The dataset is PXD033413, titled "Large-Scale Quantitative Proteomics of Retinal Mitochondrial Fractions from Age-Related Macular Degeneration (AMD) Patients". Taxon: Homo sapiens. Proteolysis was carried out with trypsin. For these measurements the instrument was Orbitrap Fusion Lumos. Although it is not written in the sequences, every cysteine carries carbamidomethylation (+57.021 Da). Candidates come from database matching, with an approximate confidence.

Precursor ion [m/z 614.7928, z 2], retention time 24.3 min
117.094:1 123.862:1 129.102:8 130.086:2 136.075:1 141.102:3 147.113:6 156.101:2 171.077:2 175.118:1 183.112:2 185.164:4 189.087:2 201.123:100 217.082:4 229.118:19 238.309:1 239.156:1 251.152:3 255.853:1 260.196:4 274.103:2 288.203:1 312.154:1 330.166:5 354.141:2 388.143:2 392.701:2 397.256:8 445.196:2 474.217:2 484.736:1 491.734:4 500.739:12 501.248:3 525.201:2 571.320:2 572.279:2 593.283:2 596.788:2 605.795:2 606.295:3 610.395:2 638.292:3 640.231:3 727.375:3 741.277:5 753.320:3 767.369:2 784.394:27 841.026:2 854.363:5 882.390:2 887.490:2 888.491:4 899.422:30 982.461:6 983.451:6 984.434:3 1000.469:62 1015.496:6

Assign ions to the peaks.
147.113 = y1 +K; 260.196 = y2 +L; 397.256 = y3 +H; 727.375 = y6 +NSE; 784.394 = y7 +G; 392.701 = y7²⁺; 899.422 = y8 +D; 1000.469 = y9 +T; 500.739 = y9²⁺; 229.118 = b2 +DI; 330.166 = b3 +T; 445.196 = b4 +D; 129.102 = y1-H2O; 130.086 = y1-NH3; 767.369 = y7-NH3; 882.390 = y8-NH3; 982.461 = y9-H2O; 983.451 = y9-NH3; 491.734 = y9-H2O²⁺; 312.154 = b3-H2O; 201.123 = a2; 189.087 = int TD-CO; 217.082 = int TD; 251.152 = int HL; 274.103 = int TDG; 354.141 = int SEH; 388.143 = int TDGN

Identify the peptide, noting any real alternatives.
DITDGNSEHLK (prob. 99%)

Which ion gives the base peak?
You are looking at a2 at m/z 201.123, which corresponds to the first 2 residues (DI), charge 1+, minus CO.